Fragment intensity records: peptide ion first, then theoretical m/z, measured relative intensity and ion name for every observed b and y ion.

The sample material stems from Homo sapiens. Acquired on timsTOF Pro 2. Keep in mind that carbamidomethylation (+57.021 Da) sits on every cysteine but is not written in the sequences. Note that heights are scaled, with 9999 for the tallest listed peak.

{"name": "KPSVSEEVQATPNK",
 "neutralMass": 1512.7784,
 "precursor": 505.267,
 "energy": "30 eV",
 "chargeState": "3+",
 "msms": [[358.208, 9740, "y3"], [412.255, 8715, "b4"], [459.256, 9999, "y4"], [530.293, 6347, "y5"], [628.330, 9613, "b6"], [658.352, 5190, "y6"], [684.344, 8651, "b13++"], [757.373, 8202, "b7"], [757.420, 5190, "y7"], [856.441, 4423, "b8"]]}

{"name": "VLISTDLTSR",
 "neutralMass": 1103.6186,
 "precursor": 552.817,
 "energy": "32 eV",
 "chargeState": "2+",
 "msms": [[213.160, 7826, "b2"], [476.283, 3593, "y4"], [591.310, 3486, "y5"], [629.350, 3737, "b6"], [692.357, 4733, "y6"], [779.389, 9999, "y7"], [892.473, 5126, "y8"], [1005.557, 4663, "y9"]]}

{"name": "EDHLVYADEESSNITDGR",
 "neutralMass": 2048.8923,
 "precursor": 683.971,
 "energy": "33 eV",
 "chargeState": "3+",
 "msms": [[448.215, 8739, "y4"], [495.220, 7065, "b4"], [561.299, 3474, "y5"], [594.288, 2395, "b5"], [601.254, 7485, "b10++"], [675.342, 4970, "y6"], [757.352, 9999, "b6"], [762.374, 7123, "y7"], [849.406, 5268, "y8"], [978.449, 2215, "y9"]]}

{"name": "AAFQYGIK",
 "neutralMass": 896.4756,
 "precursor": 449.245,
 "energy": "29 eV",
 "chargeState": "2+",
 "msms": [[260.197, 1026, "y2"], [317.218, 2019, "y3"], [418.208, 1042, "b4"], [480.282, 3291, "y4"], [608.340, 5180, "y5"], [755.409, 9999, "y6"], [826.446, 3012, "y7"]]}

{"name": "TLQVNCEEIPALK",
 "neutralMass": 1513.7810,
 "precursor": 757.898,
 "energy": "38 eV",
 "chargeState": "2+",
 "msms": [[260.197, 5659, "y2"], [331.234, 5424, "y3"], [343.198, 6318, "b3"], [428.287, 8334, "y4"], [442.266, 3257, "b4"], [541.371, 5000, "y5"], [670.413, 2325, "y6"], [799.456, 9999, "y7"], [959.487, 1318, "y8"], [974.425, 2480, "b8"], [1073.530, 8603, "y9"], [1172.598, 3913, "y10"]]}

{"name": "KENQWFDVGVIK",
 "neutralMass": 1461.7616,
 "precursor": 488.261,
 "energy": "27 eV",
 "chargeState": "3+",
 "msms": [[260.197, 3867, "y2"], [343.666, 4621, "b5++"], [359.265, 2617, "y3"], [372.188, 3230, "b3"], [389.229, 2854, "y7++"], [416.287, 4057, "y4"], [500.246, 7499, "b4"], [515.355, 3986, "y5"], [603.319, 3584, "y10++"], [630.382, 9999, "y6"], [686.326, 2995, "b5"], [777.451, 4929, "y7"], [948.421, 2217, "b7"], [963.530, 1792, "y8"]]}

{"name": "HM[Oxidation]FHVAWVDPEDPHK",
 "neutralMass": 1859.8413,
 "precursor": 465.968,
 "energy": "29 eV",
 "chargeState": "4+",
 "msms": [[285.118, 5278, "b4++"], [334.652, 5859, "b5++"], [361.677, 3293, "y6++"], [370.171, 3388, "b6++"], [381.224, 9999, "y3"], [432.170, 3388, "b3"], [496.251, 2929, "y4"], [512.745, 4504, "b8++"], [569.229, 3318, "b4"], [570.258, 3147, "b9++"], [597.283, 1356, "y10++"], [625.294, 2905, "y5"], [668.297, 2712, "b5"], [722.347, 2785, "y6"], [739.334, 4553, "b6"], [837.374, 1719, "y7"], [925.414, 1526, "b7"], [936.442, 2929, "y8"]]}